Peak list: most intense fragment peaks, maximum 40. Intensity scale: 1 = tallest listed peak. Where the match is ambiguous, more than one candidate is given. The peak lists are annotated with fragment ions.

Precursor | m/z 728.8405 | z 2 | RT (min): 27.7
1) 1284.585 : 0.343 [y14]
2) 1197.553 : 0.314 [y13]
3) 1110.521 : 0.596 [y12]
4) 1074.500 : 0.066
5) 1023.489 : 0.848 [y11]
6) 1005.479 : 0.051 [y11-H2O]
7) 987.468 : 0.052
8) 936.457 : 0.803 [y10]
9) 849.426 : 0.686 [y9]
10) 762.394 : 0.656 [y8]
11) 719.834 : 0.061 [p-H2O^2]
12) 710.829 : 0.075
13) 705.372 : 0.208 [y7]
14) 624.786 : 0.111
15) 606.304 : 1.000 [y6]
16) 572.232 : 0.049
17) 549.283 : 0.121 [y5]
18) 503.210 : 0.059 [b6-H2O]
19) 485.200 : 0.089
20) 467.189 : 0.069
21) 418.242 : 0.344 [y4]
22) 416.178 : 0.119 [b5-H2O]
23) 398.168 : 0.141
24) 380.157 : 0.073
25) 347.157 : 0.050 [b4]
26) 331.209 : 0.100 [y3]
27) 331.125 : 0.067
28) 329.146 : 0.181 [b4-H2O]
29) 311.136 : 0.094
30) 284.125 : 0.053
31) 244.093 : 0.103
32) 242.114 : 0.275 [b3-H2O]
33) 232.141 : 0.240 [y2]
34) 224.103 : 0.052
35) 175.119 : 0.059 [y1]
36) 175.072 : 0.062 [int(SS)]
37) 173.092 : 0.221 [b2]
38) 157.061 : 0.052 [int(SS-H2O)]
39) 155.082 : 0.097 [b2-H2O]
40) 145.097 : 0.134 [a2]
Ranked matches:
  ATSSSSSSGVGMSVGR | firm, 99%
PTMs: none | Elemental formula: C55H97N19O25S | Share of listed intensity explained: 88% | Bonds covered: 14 of 15

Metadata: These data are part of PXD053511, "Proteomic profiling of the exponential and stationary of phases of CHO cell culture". Taxonomy: Cricetulus griseus. Protease used: trypsin. Spectra were acquired by HCD fragmentation; the instrument was Orbitrap Eclipse.